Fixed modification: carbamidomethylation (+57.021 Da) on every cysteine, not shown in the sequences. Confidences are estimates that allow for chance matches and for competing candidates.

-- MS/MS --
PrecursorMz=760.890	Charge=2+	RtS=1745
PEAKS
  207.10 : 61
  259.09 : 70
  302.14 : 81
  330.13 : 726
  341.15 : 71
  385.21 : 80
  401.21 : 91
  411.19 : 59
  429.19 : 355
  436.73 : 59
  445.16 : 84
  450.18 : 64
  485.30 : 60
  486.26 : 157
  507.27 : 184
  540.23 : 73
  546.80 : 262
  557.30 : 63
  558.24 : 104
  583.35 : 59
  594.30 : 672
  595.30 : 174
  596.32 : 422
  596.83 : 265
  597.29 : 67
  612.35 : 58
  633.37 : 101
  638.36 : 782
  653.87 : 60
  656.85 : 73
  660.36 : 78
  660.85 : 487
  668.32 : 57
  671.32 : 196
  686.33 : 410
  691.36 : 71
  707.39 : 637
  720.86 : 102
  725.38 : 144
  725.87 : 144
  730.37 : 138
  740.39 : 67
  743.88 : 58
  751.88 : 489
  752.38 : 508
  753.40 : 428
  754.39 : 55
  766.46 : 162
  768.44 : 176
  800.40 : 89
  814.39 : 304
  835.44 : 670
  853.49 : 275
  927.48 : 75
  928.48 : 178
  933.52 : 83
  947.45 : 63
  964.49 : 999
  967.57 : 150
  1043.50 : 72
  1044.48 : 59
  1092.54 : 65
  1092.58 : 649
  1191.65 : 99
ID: AEEVKEQLSGFQR
Match confidence: 99%
Modified residues: none
Intensity explained: 65%
Bond coverage: 9 of 12
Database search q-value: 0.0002
Observed mass: 1519.765 Da
Order not fixed by the main ion series: G10-R13
Identified fragments:
mz,ion
964.49,y8
330.13,b3
594.30,y5
835.44,y7
1092.58,y9
707.39,y6
752.38,p-NH3^2
751.88,p-H2O^2
660.85,y11^2
596.32,y10^2
686.33,b6
429.19,b4
814.39,b7
546.80,y9^2
507.27,y4
486.26,int. EEVK
725.87,y12^2 M+1
725.38,y12^2
1191.65,y10
401.21,a4
302.14,a3
927.48,b8
259.09,int. EE
557.30,b5
947.45,y8-NH3
411.19,b4-H2O
668.32,b6-H2O

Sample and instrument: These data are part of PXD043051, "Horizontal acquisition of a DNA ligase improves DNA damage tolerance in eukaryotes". Sample: Adineta vaga. Digested with trypsin. These spectra were measured on timsTOF Pro.